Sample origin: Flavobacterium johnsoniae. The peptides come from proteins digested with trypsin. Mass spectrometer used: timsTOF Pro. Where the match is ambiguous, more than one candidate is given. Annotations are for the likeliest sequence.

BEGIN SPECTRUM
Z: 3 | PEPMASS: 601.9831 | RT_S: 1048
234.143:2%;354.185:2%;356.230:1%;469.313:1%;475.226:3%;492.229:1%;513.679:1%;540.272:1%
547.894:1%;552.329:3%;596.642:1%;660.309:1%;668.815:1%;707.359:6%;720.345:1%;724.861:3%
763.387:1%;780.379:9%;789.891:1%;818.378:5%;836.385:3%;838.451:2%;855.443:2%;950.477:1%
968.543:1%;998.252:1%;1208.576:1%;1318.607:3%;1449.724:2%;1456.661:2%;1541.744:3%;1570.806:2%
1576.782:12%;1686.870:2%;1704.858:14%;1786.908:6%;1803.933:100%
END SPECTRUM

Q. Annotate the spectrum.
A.
234.143	y2
492.229	y4
707.359	y6
354.185	y6^2+
836.385	y7
724.861	y12^2+
1576.782	y13
1704.858	y14
356.230	b3
469.313	b4
855.443	b7
968.543	b8
1570.806	b13
818.378	y7-H2O
1318.607	y11-NH3
780.379	y13-NH3^2+
1686.870	y14-H2O
1803.933	p

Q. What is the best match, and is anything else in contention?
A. VKQIQEELESKEESK
Match confidence: 0.99